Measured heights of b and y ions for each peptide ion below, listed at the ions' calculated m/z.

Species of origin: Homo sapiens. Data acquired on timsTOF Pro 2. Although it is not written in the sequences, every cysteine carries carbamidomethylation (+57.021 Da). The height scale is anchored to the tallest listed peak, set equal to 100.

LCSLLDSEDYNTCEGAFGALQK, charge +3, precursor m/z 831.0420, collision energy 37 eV
274.122:30 = b2,
275.171:33 = y2,
361.154:41 = b3,
388.255:22 = y3,
459.293:34 = y4,
474.238:11 = b4,
516.314:32 = y5,
540.761:33 = y10^2+,
587.322:55 = b5,
591.285:32 = y11^2+,
648.306:8 = y12^2+,
663.382:100 = y6,
702.349:18 = b6,
729.838:27 = y13^2+,
734.420:57 = y7,
787.351:19 = y14^2+,
789.381:8 = b7,
791.441:32 = y8,
895.388:27 = y16^2+,
918.424:20 = b8,
920.484:47 = y9,
952.902:32 = y17^2+,
1009.444:24 = y18^2+,
1033.451:40 = b9,
1065.986:18 = y19^2+,
1080.514:37 = y10,
1181.562:21 = y11,
1196.514:13 = b10,
1295.605:18 = y12,
1310.557:21 = b11

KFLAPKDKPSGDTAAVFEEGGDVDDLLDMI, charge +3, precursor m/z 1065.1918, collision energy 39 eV
263.142:75 = y2,
460.292:87 = b4,
556.827:66 = b10^2+,
604.337:33 = y5,
642.851:89 = b12^2+,
693.375:27 = b13^2+,
719.364:48 = y6,
728.893:60 = b14^2+,
764.412:100 = b15^2+,
800.466:6 = b7,
813.946:57 = b16^2+,
887.480:51 = b17^2+,
933.460:40 = y8,
952.002:47 = b18^2+,
1016.523:35 = b19^2+,
1045.034:43 = b20^2+,
1131.058:41 = b22^2+,
1162.530:29 = y11,
1180.592:37 = b23^2+,
1238.106:26 = b24^2+,
1291.572:29 = y12,
1295.619:47 = b25^2+,
1352.161:61 = b26^2+,
1367.642:69 = y26^2+,
1408.703:40 = b27^2+,
1466.217:67 = b28^2+,
1567.683:54 = y14

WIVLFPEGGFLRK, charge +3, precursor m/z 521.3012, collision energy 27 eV
300.171:73 = b2,
339.208:85 = y6^2+,
399.239:64 = b3,
416.298:46 = y3,
452.256:62 = y8^2+,
525.790:87 = y9^2+,
620.388:52 = y5,
631.866:100 = y11^2+,
677.409:44 = y6,
688.408:56 = y12^2+,
806.452:46 = y7,
885.487:53 = b7,
903.505:45 = y8,
1050.573:56 = y9,
1163.657:42 = y10

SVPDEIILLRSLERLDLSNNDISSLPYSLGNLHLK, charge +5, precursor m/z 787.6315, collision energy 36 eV
260.197:58 = y2,
399.187:79 = b4,
571.322:100 = y10^2+,
681.404:74 = y6,
714.896:70 = y13^2+,
794.488:86 = y7,
1044.584:53 = y9,
1141.636:54 = y10,
1197.137:59 = b21^2+

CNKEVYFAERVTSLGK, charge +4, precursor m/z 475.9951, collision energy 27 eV
317.218:33 = y3,
403.176:35 = b3,
480.777:38 = y9^2+,
505.298:33 = y5,
532.218:46 = b4,
554.311:100 = y10^2+,
631.287:35 = b5,
635.843:40 = y11^2+,
685.377:47 = y12^2+,
794.350:46 = b6,
889.510:8 = y8,
960.547:30 = y9,
1107.616:23 = y10

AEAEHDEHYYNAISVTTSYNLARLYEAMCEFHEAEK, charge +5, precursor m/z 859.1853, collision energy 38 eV
327.130:76 = b6^2+,
476.235:95 = y4,
525.221:64 = y8^2+,
541.712:97 = b9^2+,
613.294:80 = y5,
623.244:65 = b10^2+,
653.253:14 = b6,
680.265:100 = b11^2+,
715.784:66 = b12^2+,
760.362:51 = y6,
919.354:34 = b8,
1245.481:26 = b10,
1282.083:37 = y21^2+,
1556.718:55 = b27^2+

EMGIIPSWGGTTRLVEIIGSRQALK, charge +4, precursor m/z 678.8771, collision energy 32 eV
318.112:38 = b3,
431.196:42 = b4,
544.280:25 = b5,
759.447:44 = y7,
872.531:68 = y8,
900.029:100 = y17^2+,
1036.584:37 = y19^2+,
1085.111:38 = y20^2+

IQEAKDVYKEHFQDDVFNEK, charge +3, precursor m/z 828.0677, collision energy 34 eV
537.267:67 = y4,
602.814:93 = b10^2+,
636.335:20 = y5,
639.791:77 = y10^2+,
671.344:83 = b11^2+,
751.362:100 = y6,
784.420:33 = b7,
923.934:77 = b15^2+,
947.483:39 = b8,
956.939:96 = y15^2+,
994.448:37 = y8,
1056.505:88 = y17^2+,
1104.024:74 = b18^2+,
1121.027:59 = y18^2+,
1141.516:25 = y9

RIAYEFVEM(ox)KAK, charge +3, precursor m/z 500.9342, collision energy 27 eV
317.171:84 = b5^2+,
341.230:61 = b3,
440.240:18 = b7^2+,
493.280:92 = y4,
504.293:72 = b4,
622.323:52 = y5,
633.336:70 = b5,
642.326:48 = b10^2+,
721.391:100 = y6,
780.404:89 = b6,
868.460:54 = y7,
879.472:75 = b7,
997.502:37 = y8,
1155.550:42 = b9

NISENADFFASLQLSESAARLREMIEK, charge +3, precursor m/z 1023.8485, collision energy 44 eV
891.384:16 = b8,
937.512:61 = y16^2+,
981.028:88 = y17^2+,
1016.546:53 = y18^2+,
1076.519:9 = b20^2+,
1090.081:81 = y19^2+,
1221.128:69 = y21^2+,
1256.647:39 = y22^2+,
1313.668:65 = y23^2+,
1378.190:100 = y24^2+,
1397.695:48 = b25^2+,
1421.706:23 = y25^2+

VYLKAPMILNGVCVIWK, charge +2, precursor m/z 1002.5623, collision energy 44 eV
263.139:81 = b2,
333.192:29 = y2,
376.223:90 = b3,
446.276:92 = y3,
504.318:56 = b4,
575.355:100 = b5,
672.408:32 = b6,
705.375:31 = y5,
803.448:65 = b7,
804.444:43 = y6,
916.532:50 = b8,
975.508:56 = y8,
1029.617:55 = b9,
1088.592:6 = y9,
1332.717:65 = y11,
1429.769:31 = y12,
1500.807:27 = y13

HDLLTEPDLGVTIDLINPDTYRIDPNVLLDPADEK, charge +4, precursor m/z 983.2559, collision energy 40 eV
366.177:45 = b3,
479.261:54 = b4,
546.272:58 = b10^2+,
559.272:47 = y5,
595.806:56 = b11^2+,
605.819:78 = y11^2+,
646.330:100 = b12^2+,
674.299:51 = y6,
702.872:83 = b13^2+,
709.352:27 = b6,
760.386:66 = b14^2+,
816.928:68 = b15^2+,
873.470:61 = b16^2+,
879.457:33 = y15^2+,
921.431:23 = b8,
930.491:68 = b17^2+,
987.494:35 = y17^2+,
1034.515:22 = b9,
1036.021:78 = y18^2+,
1036.531:65 = b19^2+,
1091.537:56 = b10,
1093.042:37 = y19^2+,
1149.584:58 = y20^2+,
1190.605:50 = b11,
1206.126:90 = y21^2+,
1210.631:75 = y11,
1246.637:58 = b22^2+,
1263.640:6 = y22^2+,
1291.653:31 = b12,
1370.706:56 = y24^2+,
1519.764:60 = b14